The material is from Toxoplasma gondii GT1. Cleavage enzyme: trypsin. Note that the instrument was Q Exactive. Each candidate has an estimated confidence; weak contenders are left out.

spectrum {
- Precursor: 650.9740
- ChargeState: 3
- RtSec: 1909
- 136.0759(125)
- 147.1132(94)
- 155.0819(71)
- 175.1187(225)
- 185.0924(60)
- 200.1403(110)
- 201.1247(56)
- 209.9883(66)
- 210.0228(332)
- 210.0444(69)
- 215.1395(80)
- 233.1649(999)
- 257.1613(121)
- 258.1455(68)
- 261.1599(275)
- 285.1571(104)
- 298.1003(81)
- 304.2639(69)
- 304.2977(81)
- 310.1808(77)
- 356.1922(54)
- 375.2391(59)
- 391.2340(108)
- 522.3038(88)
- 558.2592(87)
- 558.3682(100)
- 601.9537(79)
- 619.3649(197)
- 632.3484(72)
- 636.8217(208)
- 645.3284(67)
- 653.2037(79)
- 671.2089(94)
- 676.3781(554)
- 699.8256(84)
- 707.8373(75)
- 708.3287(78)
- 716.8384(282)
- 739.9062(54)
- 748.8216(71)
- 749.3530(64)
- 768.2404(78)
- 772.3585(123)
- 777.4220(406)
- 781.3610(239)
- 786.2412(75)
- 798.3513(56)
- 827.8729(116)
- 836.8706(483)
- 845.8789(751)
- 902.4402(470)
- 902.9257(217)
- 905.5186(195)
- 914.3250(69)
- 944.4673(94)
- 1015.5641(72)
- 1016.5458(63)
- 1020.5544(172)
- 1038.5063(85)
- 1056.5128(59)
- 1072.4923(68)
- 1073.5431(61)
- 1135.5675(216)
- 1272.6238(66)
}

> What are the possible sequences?
FLEEC(cam)HDDKTGPFSLR - 99%

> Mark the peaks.
175.12 (y1); 375.24 (y3); 522.30 (y4); 619.36 (y5); 310.18 (y5^2+); 676.38 (y6); 777.42 (y7); 905.52 (y8); 1020.55 (y9); 1135.57 (y10); 1272.62 (y11); 636.82 (y11^2+); 716.84 (y12^2+); 781.36 (y13^2+); 845.88 (y14^2+); 601.95 (y15^3+); 261.16 (b2); 707.84 (y12-H2O^2+); 708.33 (y12-NH3^2+); 772.36 (y13-H2O^2+); 836.87 (y14-H2O^2+); 233.16 (a2); 155.08 (int GP); 201.12 (int SL)